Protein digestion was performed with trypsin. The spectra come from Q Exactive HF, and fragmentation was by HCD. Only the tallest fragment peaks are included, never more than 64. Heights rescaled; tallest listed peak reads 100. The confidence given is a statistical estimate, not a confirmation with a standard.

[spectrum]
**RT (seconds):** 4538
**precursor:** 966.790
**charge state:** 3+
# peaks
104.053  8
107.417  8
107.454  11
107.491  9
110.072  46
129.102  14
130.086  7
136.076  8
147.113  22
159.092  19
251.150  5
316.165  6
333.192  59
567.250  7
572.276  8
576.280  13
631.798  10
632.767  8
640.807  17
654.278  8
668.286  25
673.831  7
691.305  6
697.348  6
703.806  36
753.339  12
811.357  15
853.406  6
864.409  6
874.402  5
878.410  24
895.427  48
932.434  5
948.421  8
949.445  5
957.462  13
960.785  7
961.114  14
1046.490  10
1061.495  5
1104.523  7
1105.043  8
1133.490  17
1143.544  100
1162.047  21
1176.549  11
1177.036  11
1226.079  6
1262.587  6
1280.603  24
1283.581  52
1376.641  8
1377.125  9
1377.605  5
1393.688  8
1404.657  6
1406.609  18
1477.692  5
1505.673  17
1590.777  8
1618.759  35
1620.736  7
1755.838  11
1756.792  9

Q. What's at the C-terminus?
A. K = lysine.

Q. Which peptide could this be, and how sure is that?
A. VDYPRNESGDMAAVIHPNLQDQDWK 99%

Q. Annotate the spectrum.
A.
ion	m/z
imm(M)	104.05
imm(H)	110.07
y(1)-H2O	129.10
y(1)-NH3	130.09
imm(Y)	136.08
y(1)	147.11
imm(W)	159.09
int. IH	251.15
b(5)²⁺	316.17
y(2)	333.19
b(10)²⁺	567.25
y(9)²⁺	572.28
y(4)	576.28
y(10)-H2O²⁺	631.80
b(11)²⁺	632.77
y(10)²⁺	640.81
b(12)²⁺	668.29
y(5)	691.31
y(11)²⁺	697.35
b(13)²⁺	703.81
b(14)²⁺	753.34
b(7)	874.40
b(16)²⁺	878.41
y(23)³⁺	895.43
p-H2O³⁺	960.79
p-NH3³⁺	961.11
y(8)	1046.49
b(20)²⁺	1104.52
b(10)	1133.49
y(9)	1143.54
b(21)²⁺	1162.05
b(22)²⁺	1226.08
y(10)-H2O	1262.59
y(10)	1280.60
b(23)²⁺	1283.58
b(24)²⁺	1376.64
y(11)	1393.69
b(13)	1406.61
b(14)	1505.67
b(15)	1618.76